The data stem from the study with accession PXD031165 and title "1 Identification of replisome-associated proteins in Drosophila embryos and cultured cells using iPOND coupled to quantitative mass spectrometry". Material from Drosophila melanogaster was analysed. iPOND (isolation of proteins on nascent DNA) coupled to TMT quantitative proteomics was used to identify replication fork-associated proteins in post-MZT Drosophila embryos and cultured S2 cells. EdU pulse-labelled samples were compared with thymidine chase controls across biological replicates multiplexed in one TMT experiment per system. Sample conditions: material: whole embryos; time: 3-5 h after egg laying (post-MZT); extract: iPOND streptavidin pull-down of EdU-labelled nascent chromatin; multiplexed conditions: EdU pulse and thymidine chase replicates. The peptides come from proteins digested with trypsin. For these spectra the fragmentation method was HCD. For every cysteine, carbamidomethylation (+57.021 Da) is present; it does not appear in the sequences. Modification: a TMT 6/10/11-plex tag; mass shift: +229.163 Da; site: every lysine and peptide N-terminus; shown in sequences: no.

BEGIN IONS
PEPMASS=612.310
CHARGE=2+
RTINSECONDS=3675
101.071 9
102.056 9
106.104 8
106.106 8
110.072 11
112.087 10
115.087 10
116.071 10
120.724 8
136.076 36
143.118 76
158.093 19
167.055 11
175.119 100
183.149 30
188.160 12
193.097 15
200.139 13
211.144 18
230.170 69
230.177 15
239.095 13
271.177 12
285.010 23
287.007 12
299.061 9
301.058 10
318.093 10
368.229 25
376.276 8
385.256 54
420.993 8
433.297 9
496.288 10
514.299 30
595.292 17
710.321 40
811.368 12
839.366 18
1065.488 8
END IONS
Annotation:
175.119 → y(1)
385.256 → y(3)
514.299 → y(4)
595.292 → b(3)
710.321 → b(4)
839.366 → b(5)
158.093 → y(1)-NH3
271.177 → y(2)-NH3
368.229 → y(3)-NH3
496.288 → y(4)-H2O
811.368 → a(5)
183.149 → int(PL-CO)
211.144 → int(PL)
318.093 → int(SDD)
102.056 → imm E
112.087 → imm R-NH3
136.076 → imm Y
230.170 → tag ion
Sequences that fit:
1) YSDDEPLR	0.99
Elemental formula: C50[13C]4H83N12[15N]O19
Backbone bonds with an ion: 4 of 7
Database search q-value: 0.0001
Source protein: Histone H3-like centromeric protein cid (cid, Q9V6Q2)
Protein's organism: Drosophila melanogaster
Precursor neutral mass: 1222.605 Da
Order not shown by the fragments: Y1-D3, P6-L7